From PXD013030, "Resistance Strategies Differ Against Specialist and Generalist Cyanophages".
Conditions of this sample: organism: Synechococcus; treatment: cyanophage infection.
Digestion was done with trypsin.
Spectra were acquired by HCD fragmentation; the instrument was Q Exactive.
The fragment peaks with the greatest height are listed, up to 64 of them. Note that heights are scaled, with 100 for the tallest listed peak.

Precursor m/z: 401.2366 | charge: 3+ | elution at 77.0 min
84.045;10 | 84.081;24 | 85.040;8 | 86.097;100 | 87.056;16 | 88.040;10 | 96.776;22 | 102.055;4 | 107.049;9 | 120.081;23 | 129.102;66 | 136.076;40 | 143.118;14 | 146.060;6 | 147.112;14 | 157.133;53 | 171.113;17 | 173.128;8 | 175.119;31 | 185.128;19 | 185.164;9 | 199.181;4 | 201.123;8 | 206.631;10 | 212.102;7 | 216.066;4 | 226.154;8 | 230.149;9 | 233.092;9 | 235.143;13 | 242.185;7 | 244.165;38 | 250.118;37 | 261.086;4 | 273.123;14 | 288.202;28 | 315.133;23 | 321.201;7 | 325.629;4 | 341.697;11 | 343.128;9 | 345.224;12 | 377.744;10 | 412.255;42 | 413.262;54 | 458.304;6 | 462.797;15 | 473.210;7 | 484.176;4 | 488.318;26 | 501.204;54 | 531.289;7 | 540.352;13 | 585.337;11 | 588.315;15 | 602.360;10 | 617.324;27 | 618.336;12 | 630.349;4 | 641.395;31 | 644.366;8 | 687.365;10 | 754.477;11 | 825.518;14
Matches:
1. NYVALTKPAPK (secure)
Elemental formula: C56H92N14O15 | Precursor error: +1.1 ppm | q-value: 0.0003 | Specificity: one end was not made by the enzyme
Peak annotations:
84.081	imm(K-NH3)
86.097	imm(L/I)
87.056	a1
129.102	y1-H2O
136.076	imm(Y)
147.112	y1
206.631	y4^2
226.154	y2-H2O
244.165	y2
250.118	a2
261.086	b2-NH3
321.201	y6^2
377.744	y7^2
412.255	y4
413.262	y8^2
462.797	y9^2
540.352	y5
641.395	y6
754.477	y7
825.518	y8